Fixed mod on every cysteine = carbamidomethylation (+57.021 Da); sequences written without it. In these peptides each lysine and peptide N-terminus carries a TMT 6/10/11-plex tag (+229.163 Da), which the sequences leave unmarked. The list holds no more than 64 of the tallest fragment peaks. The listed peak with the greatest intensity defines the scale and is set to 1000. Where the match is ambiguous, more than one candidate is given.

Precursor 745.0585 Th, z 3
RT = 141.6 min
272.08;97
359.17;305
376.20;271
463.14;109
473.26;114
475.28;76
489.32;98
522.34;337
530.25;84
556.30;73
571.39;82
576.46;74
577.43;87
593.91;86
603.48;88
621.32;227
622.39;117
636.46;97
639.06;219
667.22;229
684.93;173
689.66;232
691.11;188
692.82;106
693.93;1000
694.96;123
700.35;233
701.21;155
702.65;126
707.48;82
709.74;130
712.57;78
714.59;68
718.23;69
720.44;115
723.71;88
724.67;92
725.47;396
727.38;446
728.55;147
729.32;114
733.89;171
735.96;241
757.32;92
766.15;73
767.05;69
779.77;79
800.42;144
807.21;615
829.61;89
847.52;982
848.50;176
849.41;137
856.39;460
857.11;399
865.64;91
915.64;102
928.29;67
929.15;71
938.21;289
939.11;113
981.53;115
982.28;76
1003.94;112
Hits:
1. DLIEFPPDDIEVVYSPR (99%)
Modifications: only the fixed ones
Elemental formula: C100[13C]4H158N21[15N]O32
Calculated mass: 2232.1517 Da
Intensity explained: 46%
Cleavages seen: 9 of 16
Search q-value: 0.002
From protein: Dedicator of cytokinesis protein 7 (DOCK7, Q96N67)
Location: 78-94
Protein's organism: Homo sapiens
Order not shown by the fragments: D1-I3, P6-I10, P16-R17
Annotated peaks: {"272.08": "y2", "359.17": "y3", "522.34": "y4", "621.32": "y5", "720.44": "y6", "849.41": "y7", "693.93": "y12++", "571.39": "b3", "700.35": "b4", "692.82": "b10++", "757.32": "b11++", "807.21": "b12++", "856.39": "b13++", "938.21": "b14++", "981.53": "b15++", "929.15": "b14-H2O++", "636.46": "b9++ or y11-H2O++", "847.52": "b5 or b13-H2O++", "622.39": "y5 13C"}

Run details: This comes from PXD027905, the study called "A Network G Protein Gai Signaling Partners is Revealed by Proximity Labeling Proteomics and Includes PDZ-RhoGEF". Sample: Homo sapiens. Enzyme used for proteolysis: trypsin. Peptides were fragmented with CID and the spectra were recorded on Orbitrap Fusion. MS2 resolution: low (0.5 m/z tolerance).